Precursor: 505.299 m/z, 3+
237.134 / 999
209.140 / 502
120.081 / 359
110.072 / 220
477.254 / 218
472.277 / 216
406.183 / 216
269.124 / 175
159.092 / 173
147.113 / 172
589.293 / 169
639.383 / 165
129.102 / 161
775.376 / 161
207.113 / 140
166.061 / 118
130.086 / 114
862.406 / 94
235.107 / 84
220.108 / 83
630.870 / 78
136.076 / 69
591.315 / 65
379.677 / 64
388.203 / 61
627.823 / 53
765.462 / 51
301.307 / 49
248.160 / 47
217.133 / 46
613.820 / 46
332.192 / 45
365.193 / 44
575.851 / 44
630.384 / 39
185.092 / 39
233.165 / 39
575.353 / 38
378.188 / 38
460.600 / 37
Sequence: VHQVLYRALVSTK, 90%
Formula: C69H116N20O18
Monoisotopic mass: 1512.8776 Da
Matched intensity: 52%
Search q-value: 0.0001
Taxon: Mus musculus
Stretches of unproven order: V4-S11
What each peak is: 147.113: y1, 248.160: y2, 575.353: y10²⁺, 639.383: y11²⁺, 472.277: y12³⁺, 237.134: b2, 365.193: b3, 129.102: y1-H2O, 130.086: y1-NH3, 630.870: y11-NH3²⁺, 209.140: a2, 110.072: immonium H, 136.076: immonium Y, 575.851: y10²⁺ 13C

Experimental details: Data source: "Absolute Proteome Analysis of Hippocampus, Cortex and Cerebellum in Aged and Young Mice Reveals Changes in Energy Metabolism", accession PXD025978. The sample was obtained from Mus musculus. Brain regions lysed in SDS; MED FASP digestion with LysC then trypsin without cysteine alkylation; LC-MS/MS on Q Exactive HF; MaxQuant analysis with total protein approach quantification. Recorded for this sample: strain: C57BL/10J; extract: SDS lysate, MED FASP LysC and trypsin digest. The proteins were cleaved with trypsin. Setup: Q Exactive HF, HCD.